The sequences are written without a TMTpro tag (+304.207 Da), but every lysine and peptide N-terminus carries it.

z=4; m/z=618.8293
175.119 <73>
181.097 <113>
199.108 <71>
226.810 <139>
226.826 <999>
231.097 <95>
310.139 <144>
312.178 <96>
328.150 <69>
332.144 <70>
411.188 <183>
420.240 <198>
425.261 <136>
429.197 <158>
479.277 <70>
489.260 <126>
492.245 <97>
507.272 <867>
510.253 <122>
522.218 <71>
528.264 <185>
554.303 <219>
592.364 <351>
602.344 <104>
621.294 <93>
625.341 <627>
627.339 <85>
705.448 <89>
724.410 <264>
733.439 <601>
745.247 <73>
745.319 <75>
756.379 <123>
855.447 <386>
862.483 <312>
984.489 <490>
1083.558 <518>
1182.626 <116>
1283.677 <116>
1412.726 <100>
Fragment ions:
- 175.119: y1
- 181.097: PT-H2O internal
- 199.108: PT internal
- 231.097: TE internal
- 310.139: EPT-H2O internal
- 312.178: y2
- 328.150: EPT internal
- 332.144: TET internal
- 420.240: b1
- 425.261: y3
- 429.197: PTET internal
- 479.277: a2
- 489.260: b2-H2O
- 507.272: b2
- 528.264: PTETV internal
- 554.303: y4
- 592.364: a3
- 602.344: b3-H2O
- 625.341: y5
- 705.448: a4
- 724.410: y6
- 733.439: b4
- 855.447: y7
- 862.483: b5
- 984.489: y8
- 1083.558: y9
- 1182.626: y10
- 1283.677: y11
- 1412.726: y12
Likeliest peptide: DSLLEPTETVVEMVAELHR
P(correct): 0.99
Modifications: only the fixed ones
Elemental formula: C101[13C]7H179N25[15N]2O36S
Precursor error: -0.9 ppm
Explained intensity: 77%
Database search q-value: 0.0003
Precursor neutral mass: 2471.288 Da
Residues the ladder does not order: P6-T7

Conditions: Protease used: trypsin. Instrument = Orbitrap Fusion Lumos.